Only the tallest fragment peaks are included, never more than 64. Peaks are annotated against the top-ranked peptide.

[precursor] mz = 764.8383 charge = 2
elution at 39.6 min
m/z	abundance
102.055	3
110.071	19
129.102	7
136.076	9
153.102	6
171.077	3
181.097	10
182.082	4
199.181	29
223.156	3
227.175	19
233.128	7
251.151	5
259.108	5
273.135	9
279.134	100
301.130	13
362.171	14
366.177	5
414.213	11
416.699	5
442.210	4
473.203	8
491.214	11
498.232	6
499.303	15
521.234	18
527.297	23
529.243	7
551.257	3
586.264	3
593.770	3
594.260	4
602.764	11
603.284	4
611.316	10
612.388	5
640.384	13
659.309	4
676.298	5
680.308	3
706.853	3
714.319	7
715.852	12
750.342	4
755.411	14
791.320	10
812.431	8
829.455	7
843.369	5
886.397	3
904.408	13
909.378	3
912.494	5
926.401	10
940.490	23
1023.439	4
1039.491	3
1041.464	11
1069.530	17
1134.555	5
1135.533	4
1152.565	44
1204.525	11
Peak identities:
- y1 +Y, 182.082
- y2 +P, 279.134
- b2 +II, 227.175
- b4 +YH, 527.297
- b5 +L, 640.384
- b6 +D, 755.411
- b7 +G, 812.431
- b8 +Q, 940.490
- b9 +E, 1069.530
- y3-H3PO4, 362.171
- y4-H3PO4, 491.214
- y6-H3PO4, 676.298
- y7-H3PO4, 791.320
- y8-H3PO4, 904.408
- y9-H3PO4, 1041.464
- y9-H3PO4^2+, 521.234
- y10-H3PO4, 1204.525
- y10-H3PO4^2+, 602.764
- y11-H3PO4^2+, 659.309
- b10-H3PO4, 1152.565
- a2, 199.181
- a4, 499.303
- a5, 612.388
- a8, 912.494
- parent-H3PO4^2+, 715.852
- internal-HL-CO, 223.156
- internal-HL, 251.151
- internal-YH-CO, 273.135
- internal-YH, 301.130
- internal-HLD, 366.177
- internal-IYH, 414.213
- internal-YHLD, 529.243
- immonium E, 102.055
- immonium H, 110.071
- immonium Y, 136.076
Putative IDs: {"IIYHLDGQET(ph)PY": "confident, 99%"}
Mass error: -1.7 ppm
Intensity explained: 78%
Backbone bonds with an ion: 9 of 11
Source protein: Segment polarity protein dishevelled homolog DVL-3 (DVL3, Q92997)
Residues: 6-17
Observed mass: 1527.662 Da

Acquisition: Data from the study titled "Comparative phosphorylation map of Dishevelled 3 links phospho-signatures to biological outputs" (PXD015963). Derived from Homo sapiens. Recorded for this sample: strain: HEK293T; material: cells, anti-FLAG immunoprecipitate (DVL3 gel band); genotype: FLAG-DVL3 overexpression; treatment: CK1ε co-expression; extract: TiO2 phosphopeptide enrichment. The enzyme used for digestion was trypsin. Instrument: LTQ Orbitrap Elite; fragmentation: HCD.